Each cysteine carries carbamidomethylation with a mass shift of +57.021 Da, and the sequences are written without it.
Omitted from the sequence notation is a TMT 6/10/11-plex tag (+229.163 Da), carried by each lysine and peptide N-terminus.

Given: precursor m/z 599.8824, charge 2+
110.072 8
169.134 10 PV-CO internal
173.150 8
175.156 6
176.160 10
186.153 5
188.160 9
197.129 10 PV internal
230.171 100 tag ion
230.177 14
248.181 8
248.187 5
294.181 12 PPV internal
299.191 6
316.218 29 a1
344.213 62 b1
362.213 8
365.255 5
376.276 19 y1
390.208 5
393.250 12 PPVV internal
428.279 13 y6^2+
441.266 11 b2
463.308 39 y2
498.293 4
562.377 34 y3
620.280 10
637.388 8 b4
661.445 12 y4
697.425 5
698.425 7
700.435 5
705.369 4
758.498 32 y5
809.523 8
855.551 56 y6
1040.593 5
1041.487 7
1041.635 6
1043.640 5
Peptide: NPPVVSK - 0.99
Mods: only the fixed ones | Formula: C49[13C]8H97N11[15N]2O14 | Monoisotopic mass: 1197.7487 Da | Matched intensity: 74% | Observed mass: 1197.750 Da | Residues whose order the peaks leave open: none

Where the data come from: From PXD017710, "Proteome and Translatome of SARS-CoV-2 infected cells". The biological material was derived from Homo sapiens. The proteins underwent trypsin digestion. Instrument: Q Exactive HF, HCD.